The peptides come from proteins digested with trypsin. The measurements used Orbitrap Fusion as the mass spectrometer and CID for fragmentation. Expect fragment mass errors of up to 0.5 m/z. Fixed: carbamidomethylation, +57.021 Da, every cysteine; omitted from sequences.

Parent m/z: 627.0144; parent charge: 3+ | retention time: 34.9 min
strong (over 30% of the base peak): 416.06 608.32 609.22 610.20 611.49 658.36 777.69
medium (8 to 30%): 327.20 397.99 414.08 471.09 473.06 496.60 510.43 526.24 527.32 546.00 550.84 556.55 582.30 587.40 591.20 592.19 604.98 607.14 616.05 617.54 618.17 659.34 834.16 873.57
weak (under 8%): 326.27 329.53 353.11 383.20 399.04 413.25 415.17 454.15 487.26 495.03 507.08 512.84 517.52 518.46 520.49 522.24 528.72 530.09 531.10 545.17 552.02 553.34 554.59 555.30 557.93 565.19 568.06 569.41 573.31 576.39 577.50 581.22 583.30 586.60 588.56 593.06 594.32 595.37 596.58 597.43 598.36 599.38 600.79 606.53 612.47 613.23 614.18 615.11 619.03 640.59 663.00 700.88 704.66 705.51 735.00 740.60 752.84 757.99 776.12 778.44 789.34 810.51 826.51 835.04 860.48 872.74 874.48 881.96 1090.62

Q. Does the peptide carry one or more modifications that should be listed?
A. No reportable modification.

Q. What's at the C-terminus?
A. Lysine, i.e. K.

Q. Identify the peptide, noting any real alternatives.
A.
- VILPPEKELAMPGEDLK (very strong, 99%)

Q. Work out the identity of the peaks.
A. y6 658.36, y7 789.34, y8 860.48, y11^2 616.05, y15^2 834.16, y15^3 556.55, b3 326.27, b5 520.49, b9^2 510.43, b10 1090.62, b10^2 546.00, b11^2 611.49, y14^2 or b7 777.69, y6+i 659.34

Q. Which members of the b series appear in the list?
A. b3, b5, b9, b10 and b11.

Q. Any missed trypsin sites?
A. 1: after K7.

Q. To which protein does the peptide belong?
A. Elongation factor Tu (TUFM, A0A0D9R1W7, Chlorocebus sabaeus), residues 392 to 408.

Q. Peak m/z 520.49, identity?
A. m/z 520.49, ion b5, the first 5 residues (VILPP), charge 1+.